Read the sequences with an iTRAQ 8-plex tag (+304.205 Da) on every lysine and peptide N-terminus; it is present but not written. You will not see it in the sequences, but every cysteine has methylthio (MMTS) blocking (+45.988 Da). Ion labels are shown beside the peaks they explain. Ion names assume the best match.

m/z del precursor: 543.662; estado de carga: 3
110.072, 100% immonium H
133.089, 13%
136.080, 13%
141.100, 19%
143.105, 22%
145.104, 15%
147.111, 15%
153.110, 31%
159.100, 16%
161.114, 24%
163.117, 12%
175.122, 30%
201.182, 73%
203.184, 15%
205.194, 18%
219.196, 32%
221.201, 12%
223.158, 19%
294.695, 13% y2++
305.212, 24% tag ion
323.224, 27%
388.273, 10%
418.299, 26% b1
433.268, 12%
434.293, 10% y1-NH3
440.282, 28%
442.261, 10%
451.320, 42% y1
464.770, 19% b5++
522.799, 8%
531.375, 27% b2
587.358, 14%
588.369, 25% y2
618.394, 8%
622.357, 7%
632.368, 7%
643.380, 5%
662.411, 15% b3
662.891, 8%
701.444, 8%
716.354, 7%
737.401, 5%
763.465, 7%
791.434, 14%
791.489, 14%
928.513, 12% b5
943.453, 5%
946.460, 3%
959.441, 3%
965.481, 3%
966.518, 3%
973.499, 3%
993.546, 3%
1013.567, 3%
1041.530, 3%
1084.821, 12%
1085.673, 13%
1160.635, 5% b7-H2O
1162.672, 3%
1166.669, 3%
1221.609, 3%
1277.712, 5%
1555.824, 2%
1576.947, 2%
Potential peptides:
  ILMEHIHK - 99%
Calculated monoisotopic mass: 1627.9693 Da | Protein match: Large ribosomal subunit protein eL19 (RPL19, P84098) | Residues: 137-144 | Organism: Homo sapiens | Neutral mass: 1627.964 Da | Order not shown by the fragments: E4-H5

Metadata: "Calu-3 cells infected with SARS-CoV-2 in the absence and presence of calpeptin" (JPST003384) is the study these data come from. Species of origin: Homo sapiens. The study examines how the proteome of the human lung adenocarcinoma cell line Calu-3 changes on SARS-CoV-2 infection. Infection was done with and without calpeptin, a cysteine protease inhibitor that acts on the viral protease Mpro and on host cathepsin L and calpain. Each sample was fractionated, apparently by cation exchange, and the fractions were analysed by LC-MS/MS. The sample: strain: Calu-3; material: cells. Digestion was done with trypsin. The peptides were measured on TripleTOF 5600.